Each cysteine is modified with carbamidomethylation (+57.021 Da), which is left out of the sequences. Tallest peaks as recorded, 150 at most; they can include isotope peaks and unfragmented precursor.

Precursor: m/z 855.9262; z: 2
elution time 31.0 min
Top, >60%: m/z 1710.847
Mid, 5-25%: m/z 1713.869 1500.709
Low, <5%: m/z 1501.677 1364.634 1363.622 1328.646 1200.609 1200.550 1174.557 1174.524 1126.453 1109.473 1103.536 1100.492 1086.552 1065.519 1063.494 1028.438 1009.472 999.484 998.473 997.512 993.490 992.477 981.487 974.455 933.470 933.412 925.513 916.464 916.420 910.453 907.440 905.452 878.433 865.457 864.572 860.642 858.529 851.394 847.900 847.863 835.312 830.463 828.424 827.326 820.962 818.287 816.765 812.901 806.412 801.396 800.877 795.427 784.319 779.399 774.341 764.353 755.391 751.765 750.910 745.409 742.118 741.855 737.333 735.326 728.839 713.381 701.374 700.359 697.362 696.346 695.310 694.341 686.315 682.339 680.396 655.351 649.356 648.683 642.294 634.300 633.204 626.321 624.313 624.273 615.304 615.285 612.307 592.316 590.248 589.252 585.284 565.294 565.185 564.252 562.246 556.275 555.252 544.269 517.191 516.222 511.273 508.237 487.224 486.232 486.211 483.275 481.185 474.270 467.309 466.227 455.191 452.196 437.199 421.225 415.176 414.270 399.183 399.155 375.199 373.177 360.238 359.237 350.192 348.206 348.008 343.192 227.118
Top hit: LPHYNAVDTPEDLAR
Posterior probability: 99%
Formula: C75H115N21O25
Theoretical neutral mass: 1709.8373 Da
Cleavages seen: 10 of 14
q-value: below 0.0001
Organism: Caulobacter vibrioides
Residues whose order the peaks leave open: L1-P2, P10-E11, L13-R15
Matched peaks: 1710.847 p, 1500.709 y13, 348.206 b3, 916.420 y8, 795.427 b7, 359.237 y3, 998.473 y9-NH3, 483.275 a4, 741.855 y13-H2O++, 474.270 y4, 511.273 b4, 1200.609 y11, 696.346 b6, 910.453 b8, 700.359 y6, 997.512 y9-H2O, 1086.552 y10, 682.339 y12++

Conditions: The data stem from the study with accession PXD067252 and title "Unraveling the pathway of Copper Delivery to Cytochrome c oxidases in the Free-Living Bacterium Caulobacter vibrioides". Organism(s): Caulobacter vibrioides NA1000. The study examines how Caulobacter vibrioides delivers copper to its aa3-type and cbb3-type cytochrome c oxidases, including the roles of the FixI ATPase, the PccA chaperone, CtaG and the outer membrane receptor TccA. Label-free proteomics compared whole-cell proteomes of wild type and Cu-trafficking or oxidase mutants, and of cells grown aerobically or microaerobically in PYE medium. Conditions of this sample: strain: NA1000; material: whole cells. Digestion: trypsin. The peptides were measured on timsTOF Pro.